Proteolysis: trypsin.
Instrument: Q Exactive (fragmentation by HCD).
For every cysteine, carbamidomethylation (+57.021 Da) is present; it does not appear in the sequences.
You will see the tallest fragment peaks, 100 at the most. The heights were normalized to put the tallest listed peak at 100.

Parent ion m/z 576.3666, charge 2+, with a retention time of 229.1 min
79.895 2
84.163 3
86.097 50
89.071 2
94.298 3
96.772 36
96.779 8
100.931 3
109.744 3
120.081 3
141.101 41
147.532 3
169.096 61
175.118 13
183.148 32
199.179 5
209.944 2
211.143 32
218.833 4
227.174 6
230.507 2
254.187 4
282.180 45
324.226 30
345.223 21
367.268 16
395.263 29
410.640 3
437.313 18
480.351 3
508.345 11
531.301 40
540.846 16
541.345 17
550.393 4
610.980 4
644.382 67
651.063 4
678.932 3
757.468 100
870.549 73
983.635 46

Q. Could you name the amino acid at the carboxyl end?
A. Arginine (R).

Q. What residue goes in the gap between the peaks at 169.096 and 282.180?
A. It works out to 113.084, which fits leucine or isoleucine (L/I) (residue mass 113.084).

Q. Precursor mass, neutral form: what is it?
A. By the relation M = (m/z − 1.00728) × 2, M is 1150.719 Da.

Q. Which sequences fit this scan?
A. APLLLLWGIR
Certainty: almost certain
Not ruled out: none

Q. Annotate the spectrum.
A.
86.097 imm(L/I)
141.101 a2
169.096 b2
175.118 y1
183.148 int(PL-CO)
199.179 int(LL-CO)
211.143 int(PL)
227.174 int(LL)
254.187 a3
282.180 b3
324.226 int(PLL)
345.223 y3
367.268 a4
395.263 b4
437.313 int(PLLL)
480.351 a5
508.345 b5
531.301 y4
540.846 y9^2+
541.345 y9^2+ 13C
550.393 int(PLLLL)
644.382 y5
757.468 y6
870.549 y7
983.635 y8

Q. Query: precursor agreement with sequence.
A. The deviation from the calculated m/z of 576.3686 is -3.5 ppm.

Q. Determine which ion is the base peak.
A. The peak at m/z 757.468 is y6: the last 6 residues (LLWGIR), charge 1+.